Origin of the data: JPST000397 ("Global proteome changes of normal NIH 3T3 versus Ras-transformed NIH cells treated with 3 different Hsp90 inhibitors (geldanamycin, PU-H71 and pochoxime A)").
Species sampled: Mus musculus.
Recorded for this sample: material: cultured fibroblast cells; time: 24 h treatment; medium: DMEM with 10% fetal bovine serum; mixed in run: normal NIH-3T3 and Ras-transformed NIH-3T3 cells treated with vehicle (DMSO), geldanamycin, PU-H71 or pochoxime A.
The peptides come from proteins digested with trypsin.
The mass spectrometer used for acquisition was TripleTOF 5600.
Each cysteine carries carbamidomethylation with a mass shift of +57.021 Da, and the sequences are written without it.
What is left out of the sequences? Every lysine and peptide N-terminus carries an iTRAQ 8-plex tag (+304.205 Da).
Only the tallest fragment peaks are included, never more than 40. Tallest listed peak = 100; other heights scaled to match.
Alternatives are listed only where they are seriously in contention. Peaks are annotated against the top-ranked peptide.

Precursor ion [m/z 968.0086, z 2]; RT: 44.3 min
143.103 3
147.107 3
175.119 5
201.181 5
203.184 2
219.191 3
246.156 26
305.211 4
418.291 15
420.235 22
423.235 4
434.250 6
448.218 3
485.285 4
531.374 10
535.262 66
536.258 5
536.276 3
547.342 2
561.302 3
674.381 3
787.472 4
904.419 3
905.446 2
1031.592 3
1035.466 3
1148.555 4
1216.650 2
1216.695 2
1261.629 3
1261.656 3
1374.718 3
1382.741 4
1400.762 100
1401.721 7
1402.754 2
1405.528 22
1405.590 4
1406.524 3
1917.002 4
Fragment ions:
mz,ion
175.12,y1
246.16,y2
448.22,y4
561.30,y5
674.38,y6
787.47,y7
1031.59,y9
1216.65,y11
1400.76,y13
420.24,b1
535.26,b2
904.42,b6
1035.47,b7
1148.56,b8
1261.63,b9
1374.72,b10
1382.74,y13-H2O
305.21,intact tag
Hits:
1) DDPSGQMLLLLSDAR (almost certain)
Mods: only the fixed ones | Elemental formula: C75[13C]7H139N22[15N]O28S | Calculated mass: 1934.0086 Da | Error: -3.1 ppm | Bonds covered: 11 of 14 | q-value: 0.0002 | Order not shown by the fragments: P3-S4, G5-Q6, S12-D13